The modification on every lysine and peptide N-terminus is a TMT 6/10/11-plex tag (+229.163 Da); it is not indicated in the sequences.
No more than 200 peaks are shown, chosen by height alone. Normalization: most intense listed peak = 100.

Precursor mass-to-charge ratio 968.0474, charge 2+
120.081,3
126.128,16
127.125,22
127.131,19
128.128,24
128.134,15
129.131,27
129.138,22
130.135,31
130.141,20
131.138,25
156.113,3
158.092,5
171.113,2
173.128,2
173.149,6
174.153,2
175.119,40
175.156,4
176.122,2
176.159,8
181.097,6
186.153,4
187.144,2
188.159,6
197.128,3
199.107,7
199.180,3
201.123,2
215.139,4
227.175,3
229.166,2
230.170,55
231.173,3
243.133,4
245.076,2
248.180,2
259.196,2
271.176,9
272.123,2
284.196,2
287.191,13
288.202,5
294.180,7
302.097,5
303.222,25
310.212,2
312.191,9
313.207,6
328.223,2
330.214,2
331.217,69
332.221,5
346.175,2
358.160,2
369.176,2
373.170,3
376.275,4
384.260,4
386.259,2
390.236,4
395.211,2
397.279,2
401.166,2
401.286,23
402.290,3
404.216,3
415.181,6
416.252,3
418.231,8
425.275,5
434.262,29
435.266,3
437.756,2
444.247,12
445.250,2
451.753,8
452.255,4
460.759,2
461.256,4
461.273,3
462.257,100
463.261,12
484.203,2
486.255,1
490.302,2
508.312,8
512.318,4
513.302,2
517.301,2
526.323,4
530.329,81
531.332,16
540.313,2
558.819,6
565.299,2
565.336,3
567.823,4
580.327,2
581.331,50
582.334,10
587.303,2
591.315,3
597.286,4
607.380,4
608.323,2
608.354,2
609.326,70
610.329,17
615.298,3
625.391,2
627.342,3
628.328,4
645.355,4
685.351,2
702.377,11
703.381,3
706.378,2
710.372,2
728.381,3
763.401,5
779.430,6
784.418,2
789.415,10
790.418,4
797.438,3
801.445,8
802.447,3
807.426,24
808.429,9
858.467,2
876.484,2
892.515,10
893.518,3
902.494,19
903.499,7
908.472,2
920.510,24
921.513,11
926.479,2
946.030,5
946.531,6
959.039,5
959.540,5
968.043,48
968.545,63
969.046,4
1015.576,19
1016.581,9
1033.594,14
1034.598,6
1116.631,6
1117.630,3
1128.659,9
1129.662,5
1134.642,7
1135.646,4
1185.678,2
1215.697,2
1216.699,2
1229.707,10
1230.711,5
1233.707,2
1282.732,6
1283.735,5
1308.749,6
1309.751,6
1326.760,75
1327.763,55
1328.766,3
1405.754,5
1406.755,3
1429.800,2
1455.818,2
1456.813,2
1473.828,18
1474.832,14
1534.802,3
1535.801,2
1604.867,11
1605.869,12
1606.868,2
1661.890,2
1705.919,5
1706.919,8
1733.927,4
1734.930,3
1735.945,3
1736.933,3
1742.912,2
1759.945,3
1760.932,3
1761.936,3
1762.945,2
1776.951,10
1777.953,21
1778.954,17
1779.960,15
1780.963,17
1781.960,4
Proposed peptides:
#1 TMFPTILTVGDELIR	high
Precursor mass error: +2.7 ppm; Intensity explained: 83%; Species: Drosophila melanogaster; Measured neutral mass: 1934.080 Da; Residues whose order the peaks leave open: none
Ions assigned: 120.081 -> immonium F, 126.128 -> tag reporter, 127.125 -> tag reporter, 127.131 -> tag reporter, 128.128 -> tag reporter, 128.134 -> tag reporter, 129.131 -> tag reporter, 129.138 -> tag reporter, 130.135 -> tag reporter, 130.141 -> tag reporter, 131.138 -> tag reporter, 158.092 -> y1-NH3+, 171.113 -> internal-PT-CO, 173.128 -> internal-TV-CO, 175.119 -> y1+, 176.122 -> y1+ 13C, 181.097 -> internal-PT-H2O, 187.144 -> internal-TI-CO, 197.128 -> internal-TI-H2O, 199.107 -> internal-PT, 199.180 -> internal-IL-CO, 201.123 -> internal-TV, 215.139 -> internal-TI, 227.175 -> internal-IL, 230.170 -> tag ion, 231.173 -> tag ion 13C, 243.133 -> internal-EL, 245.076 -> internal-DE, 271.176 -> y2-NH3+, 272.123 -> internal-VGD, 288.202 -> y2+, 294.180 -> internal-PTI-H2O, 302.097 -> internal-GDE, 303.222 -> a1+, 310.212 -> internal-TIL-H2O, 312.191 -> internal-PTI, 328.223 -> internal-TIL, 331.217 -> b1+, 332.221 -> b1+ 13C, 346.175 -> internal-FPT, 358.160 -> internal-DEL, 373.170 -> internal-TVGD, 384.260 -> y3-NH3+, 401.166 -> internal-VGDE, 401.286 -> y3+, 402.290 -> y3+ 13C, 415.181 -> internal-GDEL, 425.275 -> internal-PTIL, 434.262 -> a2+, 435.266 -> a2+ 13C, 444.247 -> b2-H2O+, 445.250 -> b2-H2O+ 13C, 451.753 -> y8++, 452.255 -> y8++ 13C, 462.257 -> b2+, 463.261 -> b2+ 13C, 512.318 -> y4-H2O+, 513.302 -> y4-NH3+, 526.323 -> internal-PTILT, 530.329 -> y4+, 531.332 -> y4+ 13C, 581.331 -> a3+, 582.334 -> a3+ 13C, 591.315 -> b3-H2O+, 609.326 -> b3+, 610.329 -> b3+ 13C, 625.391 -> internal-PTILTV, 627.342 -> y5-H2O+, 628.328 -> y5-NH3+, 645.355 -> y5+, 685.351 -> y6-NH3+, 702.377 -> y6+, 703.381 -> y6+ 13C, 706.378 -> b4+, 779.430 -> a5+, 784.418 -> y7-NH3+, 789.415 -> b5-H2O+, 790.418 -> b5-H2O+ 13C, 801.445 -> y7+, 802.447 -> y7+ 13C, 807.426 -> b5+, 808.429 -> b5+ 13C, 892.515 -> a6+, 893.518 -> a6+ 13C, 902.494 -> y8+, 903.499 -> y8+ 13C, 920.510 -> b6+, 921.513 -> b6+ 13C, 959.039 -> parent-H2O++, 959.540 -> parent-H2O++ 13C, 968.043 -> parent++, 968.545 -> parent++ 13C, 969.046 -> parent++ 13C2, 1015.576 -> y9+, 1016.581 -> y9+ 13C, 1033.594 -> b7+, 1034.598 -> b7+ 13C, 1116.631 -> b8-H2O+, 1117.630 -> b8-H2O+ 13C, 1128.659 -> y10+, 1129.662 -> y10+ 13C, 1134.642 -> b8+, 1135.646 -> b8+ 13C, 1215.697 -> b9-H2O+, 1216.699 -> b9-H2O+ 13C, 1229.707 -> y11+, 1230.711 -> y11+ 13C, 1233.707 -> b9+, 1308.749 -> y12-H2O+, 1309.751 -> y12-H2O+ 13C, 1326.760 -> y12+, 1327.763 -> y12+ 13C, 1328.766 -> y12+ 13C2, 1405.754 -> b11+, 1406.755 -> b11+ 13C, 1455.818 -> y13-H2O+, 1456.813 -> y13-NH3+, 1473.828 -> y13+, 1474.832 -> y13+ 13C, 1534.802 -> b12+, 1535.801 -> b12+ 13C, 1604.867 -> y14+, 1605.869 -> y14+ 13C, 1606.868 -> y14+ 13C2

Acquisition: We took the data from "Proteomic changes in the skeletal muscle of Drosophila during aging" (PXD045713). Sample organism: Drosophila melanogaster. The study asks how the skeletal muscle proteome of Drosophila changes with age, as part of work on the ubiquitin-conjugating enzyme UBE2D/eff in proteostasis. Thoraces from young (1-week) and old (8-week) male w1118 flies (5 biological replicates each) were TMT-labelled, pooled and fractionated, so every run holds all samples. Sample conditions: run type: fraction series; strain: w1118; material: thorax (skeletal muscle), male; mixed conditions: age 1 week and 8 weeks; fraction: 8. The digesting enzyme was trypsin. Peptides were fragmented with HCD and the spectra were recorded on Orbitrap Fusion.